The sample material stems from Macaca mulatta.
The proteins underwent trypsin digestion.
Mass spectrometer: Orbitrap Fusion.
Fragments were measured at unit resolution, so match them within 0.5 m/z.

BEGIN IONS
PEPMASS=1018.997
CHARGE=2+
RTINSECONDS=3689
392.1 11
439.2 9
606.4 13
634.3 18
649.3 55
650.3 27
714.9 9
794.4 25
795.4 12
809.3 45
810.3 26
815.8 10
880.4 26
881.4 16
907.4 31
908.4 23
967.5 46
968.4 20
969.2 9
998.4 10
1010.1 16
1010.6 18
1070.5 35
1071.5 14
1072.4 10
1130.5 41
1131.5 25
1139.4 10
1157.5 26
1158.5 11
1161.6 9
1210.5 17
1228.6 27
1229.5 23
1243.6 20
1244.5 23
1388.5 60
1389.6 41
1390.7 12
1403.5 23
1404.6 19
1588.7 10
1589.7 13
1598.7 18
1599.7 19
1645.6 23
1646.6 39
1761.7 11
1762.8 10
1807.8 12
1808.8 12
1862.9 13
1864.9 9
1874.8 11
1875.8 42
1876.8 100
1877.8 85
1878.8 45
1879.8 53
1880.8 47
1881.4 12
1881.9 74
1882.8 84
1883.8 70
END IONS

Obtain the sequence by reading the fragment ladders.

From precursor m/z 1018.997 and charge 2+, the neutral mass comes to 2035.979 Da.

y series read C-terminus first; origin at water plus a proton (19.018):
y ion 439.2: +420.2 = an unread stretch
y ion 649.3: +210.1 = perhaps L/I + P (order unknown)
y ion 809.3: +160.0 = C(+57.02)
y ion 880.4: +71.1 = A
y ion 967.5: +87.1 = S
y ion 1130.5: +163.0 = Y
y ion 1243.6: +113.1 = L/I
y ion 1403.5: +159.9 = C(+57.02)
y ion 1588.7: +185.2 = perhaps A + N, or G + Q (order unknown)
y ion 1645.6: +56.9 = G
Step from the last y ion to MH+: 391.4 = S with the terminal +304.21

In the b series, reading runs from the N-terminus and begins at a proton (1.007):
b1 392.1: +391.1 = S with the terminal +304.21
b ion 634.3: +242.2 = perhaps E + L/I, or N + Q (order unknown)
b ion 794.4: +160.1 = C(+57.02)
b ion 907.4: +113.0 = L/I
b ion 1070.5: +163.1 = Y
b ion 1157.5: +87.0 = S
b ion 1228.6: +71.1 = A
b ion 1388.5: +159.9 = C(+57.02)
b ion 1598.7: +210.2 = perhaps L/I + P (order unknown)
b ion 1761.7: +163.0 = Y
b ion 1862.9: +101.2 = T
End of the b ladder to MH+ - H2O: 156.1 = R

Together the steps give [TMTpro]-SG(185.2 Da)C[Carbamidomethyl]LYSAC[Carbamidomethyl](210.2 Da)YTR, with each open stretch written as its mass. Any L could be I.

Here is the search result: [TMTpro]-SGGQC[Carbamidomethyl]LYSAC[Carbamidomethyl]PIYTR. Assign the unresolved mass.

GQ accounts for the 185.2 gap (calc. 185.080).
PI accounts for the 210.2 gap (calc. 210.137).
Total: 2035.978 Da calculated, 2035.979 Da from the precursor.

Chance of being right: 99%
Assignments:
439.2	y3
649.3	y5
809.3	y6
880.4	y7
967.5	y8
1130.5	y9
1243.6	y10
1403.5	y11
1588.7	y13
1645.6	y14
392.1	b1
634.3	b4
794.4	b5
907.4	b6
1070.5	b7
1157.5	b8
1228.6	b9
1388.5	b10
1598.7	b12
1761.7	b13
1862.9	b14
1139.4	b8-H2O
1210.5	b9-H2O
606.4	a4
1010.1	precursor-H2O(2+)
650.3	y5 iso1
795.4	b5 iso1
810.3	y6 iso1
881.4	y7 iso1
968.4	y8 iso1
1071.5	b7 iso1
1131.5	y9 iso1
1158.5	b8 iso1
1229.5	b9 iso1
1389.6	b10 iso1
1404.6	y11 iso1
1599.7	b12 iso1
1762.8	b13 iso1